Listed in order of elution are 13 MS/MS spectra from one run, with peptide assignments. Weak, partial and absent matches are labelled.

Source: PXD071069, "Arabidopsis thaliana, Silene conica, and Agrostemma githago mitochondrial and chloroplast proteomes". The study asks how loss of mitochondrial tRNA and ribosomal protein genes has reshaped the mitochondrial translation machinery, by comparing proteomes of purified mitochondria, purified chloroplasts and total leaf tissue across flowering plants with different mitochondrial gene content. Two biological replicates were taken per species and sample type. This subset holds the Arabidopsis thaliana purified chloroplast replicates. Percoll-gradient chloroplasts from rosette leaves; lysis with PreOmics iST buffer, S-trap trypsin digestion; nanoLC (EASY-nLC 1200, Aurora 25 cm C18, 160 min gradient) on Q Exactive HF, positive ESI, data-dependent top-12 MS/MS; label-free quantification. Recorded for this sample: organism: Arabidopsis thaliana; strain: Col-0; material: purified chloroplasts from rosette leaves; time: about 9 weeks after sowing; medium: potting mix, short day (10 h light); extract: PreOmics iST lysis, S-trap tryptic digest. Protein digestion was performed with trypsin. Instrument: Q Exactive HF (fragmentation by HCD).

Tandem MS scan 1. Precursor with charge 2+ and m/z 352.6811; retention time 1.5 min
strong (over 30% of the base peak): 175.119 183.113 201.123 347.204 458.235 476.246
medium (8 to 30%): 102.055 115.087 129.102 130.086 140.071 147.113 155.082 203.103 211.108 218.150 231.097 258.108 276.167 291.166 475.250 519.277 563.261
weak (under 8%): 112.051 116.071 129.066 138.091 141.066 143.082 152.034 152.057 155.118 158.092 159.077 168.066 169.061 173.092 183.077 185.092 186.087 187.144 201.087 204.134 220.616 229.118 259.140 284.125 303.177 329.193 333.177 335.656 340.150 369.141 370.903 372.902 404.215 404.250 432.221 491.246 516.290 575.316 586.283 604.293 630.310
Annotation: 147.113 -> y1 +K; 204.134 -> y2 +G; 291.166 -> y3 +S; 404.250 -> y4 +L; 519.277 -> y5 +D; 186.087 -> b2 +GQ; 129.102 -> y1-H2O; 130.086 -> y1-NH3; 630.310 -> y6-NH3; 169.061 -> b2-NH3; 158.092 -> a2
Hits:
1) GQDLSGK, probability 90%

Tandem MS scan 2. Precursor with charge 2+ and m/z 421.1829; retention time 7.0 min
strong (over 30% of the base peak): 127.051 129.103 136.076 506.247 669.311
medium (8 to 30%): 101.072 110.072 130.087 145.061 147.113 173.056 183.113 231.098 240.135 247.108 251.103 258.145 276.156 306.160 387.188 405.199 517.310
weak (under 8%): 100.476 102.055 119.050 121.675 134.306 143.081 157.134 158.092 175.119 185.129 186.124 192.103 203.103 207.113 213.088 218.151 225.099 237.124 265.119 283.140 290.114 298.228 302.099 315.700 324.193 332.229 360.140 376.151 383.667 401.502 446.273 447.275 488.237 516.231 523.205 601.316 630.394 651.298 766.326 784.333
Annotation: 147.113 -> y1 +K; 276.156 -> y2 +E; 405.199 -> y3 +E; 506.247 -> y4 +T; 669.311 -> y5 +Y; 784.333 -> y6 +D; 173.056 -> b2 +GD; 129.103 -> y1-H2O; 130.087 -> y1-NH3; 258.145 -> y2-H2O; 387.188 -> y3-H2O; 488.237 -> y4-H2O; 651.298 -> y5-H2O; 766.326 -> y6-H2O; 383.667 -> y6-H2O++; 145.061 -> a2; 203.103 -> TE-CO internal; 213.088 -> TE-H2O internal; 231.098 -> TE internal; 237.124 -> YT-CO internal; 247.108 -> YT-H2O internal; 265.119 -> YT internal; 360.140 -> TEE internal; 523.205 -> YTEE internal; 102.055 -> E immonium; 136.076 -> Y immonium
Hits:
1) GDYTEEK, probability 99%

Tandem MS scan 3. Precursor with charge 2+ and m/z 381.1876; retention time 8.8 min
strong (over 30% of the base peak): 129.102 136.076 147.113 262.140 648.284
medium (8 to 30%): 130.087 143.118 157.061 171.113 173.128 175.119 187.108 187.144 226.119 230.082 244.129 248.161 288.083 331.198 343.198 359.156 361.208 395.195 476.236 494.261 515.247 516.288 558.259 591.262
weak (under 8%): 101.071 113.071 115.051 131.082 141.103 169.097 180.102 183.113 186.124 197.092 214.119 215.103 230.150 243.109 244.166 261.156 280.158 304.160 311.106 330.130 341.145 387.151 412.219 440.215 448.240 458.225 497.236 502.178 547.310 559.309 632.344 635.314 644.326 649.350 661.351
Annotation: 147.113 -> y1 +K; 262.140 -> y2 +D; 361.208 -> y3 +V; 476.236 -> y4 +D; 591.262 -> y5 +D; 648.284 -> y6 +G; 171.113 -> b2 +IG; 129.102 -> y1-H2O; 130.087 -> y1-NH3; 244.129 -> y2-H2O; 343.198 -> y3-H2O; 458.225 -> y4-H2O; 143.118 -> a2; 288.083 -> GDD internal; 330.130 -> DDV internal; 387.151 -> GDDV internal
Hits:
1) IGDDVDK, probability 99%

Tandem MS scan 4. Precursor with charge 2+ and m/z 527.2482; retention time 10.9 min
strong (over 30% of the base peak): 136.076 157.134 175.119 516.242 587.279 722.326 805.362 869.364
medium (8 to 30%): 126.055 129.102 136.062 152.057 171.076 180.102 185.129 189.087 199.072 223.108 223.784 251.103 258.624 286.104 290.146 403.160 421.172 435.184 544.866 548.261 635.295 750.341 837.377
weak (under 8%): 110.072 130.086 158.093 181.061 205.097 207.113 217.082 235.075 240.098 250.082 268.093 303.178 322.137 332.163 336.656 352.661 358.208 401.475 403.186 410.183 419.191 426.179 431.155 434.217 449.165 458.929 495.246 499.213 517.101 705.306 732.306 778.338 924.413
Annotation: 175.119 -> y1 +R; 303.178 -> y2 +Q; 434.217 -> y3 +M; 548.261 -> y4 +N; 635.295 -> y5 +S; 722.326 -> y6 +S; 869.364 -> y7 +M[Oxidation]; 435.184 -> y7++; 185.129 -> b2 +AL; 332.163 -> b3 +M[Oxidation]; 158.093 -> y1-NH3; 352.661 -> y6-H2O++; 805.362 -> y7-CH4SO; 403.186 -> y7-CH4SO++; 426.179 -> y7-H2O++; 157.134 -> a2; 495.246 -> precursor-CH4SO++
Hits:
1) ALM[Oxidation]SSNMQR, probability 90%
Likely also present: ESSYAPEDR [z=2] - 217.082 -> b2; 290.146 -> y2; 419.191 -> y3; 516.242 -> y4; 587.279 -> y5; 750.341 -> y6; 837.377 -> y7; 924.413 -> y8

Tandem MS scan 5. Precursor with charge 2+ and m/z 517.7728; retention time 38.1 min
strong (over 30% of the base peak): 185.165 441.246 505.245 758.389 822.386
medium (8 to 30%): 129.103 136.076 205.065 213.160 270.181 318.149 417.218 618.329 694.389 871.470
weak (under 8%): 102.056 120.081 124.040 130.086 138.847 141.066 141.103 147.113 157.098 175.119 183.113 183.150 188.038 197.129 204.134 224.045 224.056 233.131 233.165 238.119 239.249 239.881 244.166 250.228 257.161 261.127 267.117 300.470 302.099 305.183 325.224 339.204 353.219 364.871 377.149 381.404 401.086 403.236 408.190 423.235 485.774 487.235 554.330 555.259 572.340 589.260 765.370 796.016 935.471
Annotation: 147.113 -> y1 +K; 204.134 -> y2 +G; 408.190 -> y4 +GM[Oxidation]; 505.245 -> y5 +P; 618.329 -> y6 +I; 765.370 -> y7 +M[Oxidation]; 822.386 -> y8 +G; 935.471 -> y9 +L; 213.160 -> b2 +VL; 270.181 -> b3 +G; 417.218 -> b4 +M[Oxidation]; 129.103 -> y1-H2O; 130.086 -> y1-NH3; 441.246 -> y5-CH4SO; 554.330 -> y6-CH4SO; 758.389 -> y8-CH4SO; 871.470 -> y9-CH4SO; 353.219 -> b4-CH4SO; 185.165 -> a2; 485.774 -> precursor-CH4SO++; 205.065 -> GM[Oxidation] internal; 233.131 -> M[Oxidation]I-CO internal; 261.127 -> M[Oxidation]I internal; 318.149 -> LGM[Oxidation] internal
Hits:
1) VLGM[Oxidation]IPGM[Oxidation]GK, probability 99%

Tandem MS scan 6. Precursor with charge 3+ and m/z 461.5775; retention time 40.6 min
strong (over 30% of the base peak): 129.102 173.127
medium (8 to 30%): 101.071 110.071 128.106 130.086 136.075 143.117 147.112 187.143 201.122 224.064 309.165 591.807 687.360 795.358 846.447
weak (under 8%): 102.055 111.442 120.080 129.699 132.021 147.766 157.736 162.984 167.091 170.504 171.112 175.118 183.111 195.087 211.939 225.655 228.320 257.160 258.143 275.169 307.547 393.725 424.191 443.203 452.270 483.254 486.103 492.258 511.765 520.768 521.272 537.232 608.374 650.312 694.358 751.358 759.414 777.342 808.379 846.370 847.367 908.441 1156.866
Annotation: 147.112 -> y1 +K; 275.169 -> y2 +Q; 759.414 -> y6; 846.447 -> y7 +S; 492.258 -> y8++ +H; 520.768 -> y9++ +G; 591.807 -> y11++ +AA; 201.122 -> b2 +TV; 129.102 -> y1-H2O; 130.086 -> y1-NH3; 257.160 -> y2-H2O; 258.143 -> y2-NH3; 483.254 -> y8-H2O++; 511.765 -> y9-H2O++; 183.111 -> b2-H2O; 173.127 -> a2; 143.117 -> VA-CO internal; 167.091 -> GH-CO internal; 171.112 -> VA internal; 195.087 -> GH internal; 101.071 -> Q immonium; 102.055 -> E immonium; 110.071 -> H immonium; 521.272 -> y9++ M+1
Hits:
1) TVAAGHSLEELQK, probability 90%

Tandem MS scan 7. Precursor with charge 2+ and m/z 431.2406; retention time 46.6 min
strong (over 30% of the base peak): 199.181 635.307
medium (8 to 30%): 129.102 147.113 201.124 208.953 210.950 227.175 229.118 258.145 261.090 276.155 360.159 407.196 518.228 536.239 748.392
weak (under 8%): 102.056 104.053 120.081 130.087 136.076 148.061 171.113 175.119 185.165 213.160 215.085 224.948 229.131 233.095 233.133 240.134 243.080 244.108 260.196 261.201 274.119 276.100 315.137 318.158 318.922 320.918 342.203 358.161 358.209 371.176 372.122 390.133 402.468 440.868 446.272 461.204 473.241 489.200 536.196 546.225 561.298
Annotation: 147.113 -> y1 +K; 276.155 -> y2 +E; 407.196 -> y3 +M; 536.239 -> y4 +E; 635.307 -> y5 +V; 318.158 -> y5++; 748.392 -> y6 +I; 227.175 -> b2 +LI; 129.102 -> y1-H2O; 130.087 -> y1-NH3; 258.145 -> y2-H2O; 518.228 -> y4-H2O; 199.181 -> a2; 185.165 -> IV-CO internal; 201.124 -> VE-CO internal; 213.160 -> IV internal; 229.118 -> VE internal; 233.095 -> EM-CO internal; 243.080 -> EM-H2O internal; 261.090 -> EM internal; 342.203 -> IVE internal; 360.159 -> VEM internal; 372.122 -> EME-H2O internal; 390.133 -> EME internal; 473.241 -> IVEM internal; 489.200 -> VEME internal; 102.056 -> E immonium; 104.053 -> M immonium
Hits:
1) LIVEMEK, probability 99%

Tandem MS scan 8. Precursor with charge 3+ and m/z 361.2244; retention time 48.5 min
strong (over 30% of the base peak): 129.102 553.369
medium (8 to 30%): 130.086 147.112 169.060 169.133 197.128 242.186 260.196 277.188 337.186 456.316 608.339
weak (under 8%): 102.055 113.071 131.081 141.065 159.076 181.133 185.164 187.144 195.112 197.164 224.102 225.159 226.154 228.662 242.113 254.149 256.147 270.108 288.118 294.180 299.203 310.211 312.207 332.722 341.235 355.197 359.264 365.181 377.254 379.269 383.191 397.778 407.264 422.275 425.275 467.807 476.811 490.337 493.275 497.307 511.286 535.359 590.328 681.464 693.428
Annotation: 147.112 -> y1 +K; 260.196 -> y2 +I; 359.264 -> y3 +V; 456.316 -> y4 +P; 228.662 -> y4++; 553.369 -> y5 +P; 277.188 -> y5++; 681.464 -> y6 +K; 341.235 -> y6++; 397.778 -> y7++ +L; 299.203 -> y8+++ +T; 476.811 -> y9++ +G; 288.118 -> b3 +EGT; 129.102 -> y1-H2O; 130.086 -> y1-NH3; 242.186 -> y2-H2O; 332.722 -> y6-NH3++; 467.807 -> y9-H2O++; 169.060 -> b2-H2O; 270.108 -> b3-H2O; 383.191 -> b4-H2O; 511.286 -> b5-H2O; 256.147 -> b5-H2O++; 608.339 -> b6-H2O; 102.055 -> a1; 159.076 -> a2; 169.133 -> PV-CO internal; 195.112 -> PP internal; 197.128 -> PV internal; 226.154 -> KP internal; 294.180 -> PPV internal; 310.211 -> PVI internal; 407.264 -> PPVI internal; 422.275 -> KPPV internal
Hits:
1) EGTLKPPVIK, probability 99%

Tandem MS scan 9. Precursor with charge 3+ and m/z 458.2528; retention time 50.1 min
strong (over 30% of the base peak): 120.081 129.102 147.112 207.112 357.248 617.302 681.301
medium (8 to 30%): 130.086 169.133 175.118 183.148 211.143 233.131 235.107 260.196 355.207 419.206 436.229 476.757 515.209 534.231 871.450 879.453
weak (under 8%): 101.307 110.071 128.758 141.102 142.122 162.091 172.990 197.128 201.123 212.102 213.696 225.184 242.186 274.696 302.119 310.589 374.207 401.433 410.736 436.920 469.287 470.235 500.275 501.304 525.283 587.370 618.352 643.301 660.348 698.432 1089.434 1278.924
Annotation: 147.112 -> y1 +K; 260.196 -> y2 +L; 357.248 -> y3 +P; 660.348 -> y6 +STD; 871.450 -> y8 +PN; 436.229 -> y8++; 500.275 -> y9++ +K; 374.207 -> b3 +M[Oxidation]LI; 129.102 -> y1-H2O; 130.086 -> y1-NH3; 242.186 -> y2-H2O; 197.128 -> b2-CH4SO; 233.131 -> a2; 436.920 -> precursor-CH4SO+++; 515.209 -> PNSTD internal
Hits:
1) M[Oxidation]LIKPNSTDPLK, probability 99%

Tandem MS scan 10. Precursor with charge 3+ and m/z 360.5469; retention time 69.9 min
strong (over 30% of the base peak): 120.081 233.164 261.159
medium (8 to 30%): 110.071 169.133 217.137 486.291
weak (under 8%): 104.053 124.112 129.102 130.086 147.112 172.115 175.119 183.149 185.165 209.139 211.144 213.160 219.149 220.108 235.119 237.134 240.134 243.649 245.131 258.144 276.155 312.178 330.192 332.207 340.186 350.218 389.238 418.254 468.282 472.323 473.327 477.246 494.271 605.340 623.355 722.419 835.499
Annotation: 147.112 -> y1 +K; 276.155 -> y2 +E; 389.238 -> y3 +L; 486.291 -> y4 +P; 243.649 -> y4++; 623.355 -> y5 +H; 312.178 -> y5++; 722.419 -> y6 +V; 835.499 -> y7 +L; 418.254 -> y7++; 245.131 -> b2 +LM; 129.102 -> y1-H2O; 130.086 -> y1-NH3; 258.144 -> y2-H2O; 468.282 -> y4-H2O; 605.340 -> y5-H2O; 217.137 -> a2; 340.186 -> PLE internal; 350.218 -> LVH internal; 477.246 -> HPLE internal; 104.053 -> M immonium; 110.071 -> H immonium
Hits:
1) LMLVHPLEK, probability 99%

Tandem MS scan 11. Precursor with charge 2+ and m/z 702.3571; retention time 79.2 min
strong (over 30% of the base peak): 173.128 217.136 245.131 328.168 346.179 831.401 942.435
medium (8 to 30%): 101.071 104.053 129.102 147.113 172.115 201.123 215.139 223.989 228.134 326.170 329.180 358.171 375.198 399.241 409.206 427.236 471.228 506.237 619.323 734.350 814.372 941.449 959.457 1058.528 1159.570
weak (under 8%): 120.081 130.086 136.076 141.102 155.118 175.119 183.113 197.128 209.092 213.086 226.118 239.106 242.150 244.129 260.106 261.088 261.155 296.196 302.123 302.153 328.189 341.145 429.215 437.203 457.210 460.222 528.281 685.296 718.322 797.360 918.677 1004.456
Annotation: 147.113 -> y1 +K; 261.155 -> y2 +N; 375.198 -> y3 +N; 506.237 -> y4 +M; 619.323 -> y5 +L; 734.350 -> y6 +D; 831.401 -> y7 +P; 959.457 -> y8 +Q; 1058.528 -> y9 +V; 1159.570 -> y10 +T; 245.131 -> b2 +ML; 346.179 -> b3 +T; 129.102 -> y1-H2O; 130.086 -> y1-NH3; 244.129 -> y2-NH3; 358.171 -> y3-NH3; 814.372 -> y7-NH3; 941.449 -> y8-H2O; 942.435 -> y8-NH3; 471.228 -> y8-H2O++; 328.168 -> b3-H2O; 427.236 -> b4-H2O; 217.136 -> a2; 173.128 -> TV-CO internal; 183.113 -> TV-H2O internal; 197.128 -> LT-H2O internal; 201.123 -> TV internal; 213.086 -> PD internal; 215.139 -> LT internal; 226.118 -> QP internal; 228.134 -> VQ internal; 326.170 -> PDL internal; 329.180 -> TVQ internal; 341.145 -> QPD internal; 457.210 -> PDLM internal; 685.296 -> PDLMNN internal; 101.071 -> Q immonium; 104.053 -> M immonium
Hits:
1) MLTVQPDLMNNK, probability 99%

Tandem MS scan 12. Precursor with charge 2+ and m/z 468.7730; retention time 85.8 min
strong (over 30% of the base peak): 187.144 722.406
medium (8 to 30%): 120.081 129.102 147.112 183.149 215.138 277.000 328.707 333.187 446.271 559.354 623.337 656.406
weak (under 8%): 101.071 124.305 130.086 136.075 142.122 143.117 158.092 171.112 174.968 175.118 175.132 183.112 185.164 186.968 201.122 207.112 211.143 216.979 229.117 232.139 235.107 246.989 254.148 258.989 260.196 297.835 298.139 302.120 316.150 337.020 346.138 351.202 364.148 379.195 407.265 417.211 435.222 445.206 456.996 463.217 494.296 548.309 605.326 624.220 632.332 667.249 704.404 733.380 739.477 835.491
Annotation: 147.112 -> y1 +K; 260.196 -> y2 +I; 407.265 -> y3 +F; 494.296 -> y4 +S; 623.337 -> y5 +E; 722.406 -> y6 +V; 835.491 -> y7 +L; 215.138 -> b2 +TL; 129.102 -> y1-H2O; 130.086 -> y1-NH3; 605.326 -> y5-H2O; 187.144 -> a2; 201.122 -> VE-CO internal; 207.112 -> SF-CO internal; 229.117 -> VE internal; 235.107 -> SF internal; 298.139 -> VES-H2O internal; 316.150 -> VES internal; 346.138 -> ESF-H2O internal; 364.148 -> ESF internal; 463.217 -> VESF internal; 120.081 -> F immonium
Hits:
1) TLVESFIK, probability 99%

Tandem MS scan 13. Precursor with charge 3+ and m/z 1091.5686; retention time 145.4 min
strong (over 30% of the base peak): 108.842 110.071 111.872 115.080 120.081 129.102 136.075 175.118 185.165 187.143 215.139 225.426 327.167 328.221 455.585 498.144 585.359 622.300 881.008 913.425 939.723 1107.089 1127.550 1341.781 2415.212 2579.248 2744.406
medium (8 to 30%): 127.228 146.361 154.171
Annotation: 622.300 -> y6; 913.425 -> y8 +YQ; 1127.550 -> y10 +TL; 215.139 -> b2 +TL; 328.221 -> b3 +L; 585.359 -> b6 +VSA; 129.102 -> y1-H2O; 187.143 -> a2; 120.081 -> F immonium; 136.075 -> Y immonium
Hits:
1) TLLVSAPGLGQYVSGAILFEETLYQSTTEGK, probability 60%